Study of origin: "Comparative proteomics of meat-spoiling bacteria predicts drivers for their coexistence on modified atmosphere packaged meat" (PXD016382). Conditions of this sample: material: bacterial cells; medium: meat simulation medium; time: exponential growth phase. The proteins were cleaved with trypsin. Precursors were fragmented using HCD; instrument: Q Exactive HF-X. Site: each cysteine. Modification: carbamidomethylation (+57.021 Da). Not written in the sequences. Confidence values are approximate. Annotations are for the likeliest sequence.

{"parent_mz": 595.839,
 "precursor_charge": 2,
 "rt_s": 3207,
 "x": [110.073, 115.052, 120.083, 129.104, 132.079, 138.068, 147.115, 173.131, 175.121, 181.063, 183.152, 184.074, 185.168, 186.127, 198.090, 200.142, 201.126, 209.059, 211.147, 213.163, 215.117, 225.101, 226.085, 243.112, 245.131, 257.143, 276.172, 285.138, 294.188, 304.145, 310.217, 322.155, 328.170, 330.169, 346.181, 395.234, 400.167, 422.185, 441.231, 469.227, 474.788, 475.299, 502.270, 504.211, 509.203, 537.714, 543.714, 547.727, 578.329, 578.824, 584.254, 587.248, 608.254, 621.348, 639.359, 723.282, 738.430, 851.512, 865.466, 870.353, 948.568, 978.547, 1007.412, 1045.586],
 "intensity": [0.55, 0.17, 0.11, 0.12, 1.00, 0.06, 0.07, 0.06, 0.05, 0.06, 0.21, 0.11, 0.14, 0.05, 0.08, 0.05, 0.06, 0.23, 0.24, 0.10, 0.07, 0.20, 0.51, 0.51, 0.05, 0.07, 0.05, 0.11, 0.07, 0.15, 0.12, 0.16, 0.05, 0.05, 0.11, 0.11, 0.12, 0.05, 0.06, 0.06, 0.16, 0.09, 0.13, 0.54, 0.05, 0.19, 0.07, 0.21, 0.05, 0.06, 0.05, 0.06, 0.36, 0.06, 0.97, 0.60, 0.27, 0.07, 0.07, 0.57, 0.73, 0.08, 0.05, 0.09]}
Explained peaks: {"Imm-F": 120.083, "y1-H2O": 129.104, "y1": 147.115, "a2": 215.117, "b2-H2O": 225.101, "b2-NH3": 226.085, "b2": 243.112, "y2": 294.188, "PIV internal": 310.217, "b3-H2O": 322.155, "PFT-H2O internal": 328.170, "PFT internal": 346.181, "y3": 395.234, "y8^2": 474.788, "y5-H2O": 621.348, "y5": 639.359, "y6": 738.430, "y7": 851.512, "y8": 948.568}
Best candidate: NQPIVPFTFK, probability 0.99
PTMs: none
Neutral mass: 1189.663 Da
Order taken from the database: N1-Q2, P6-F7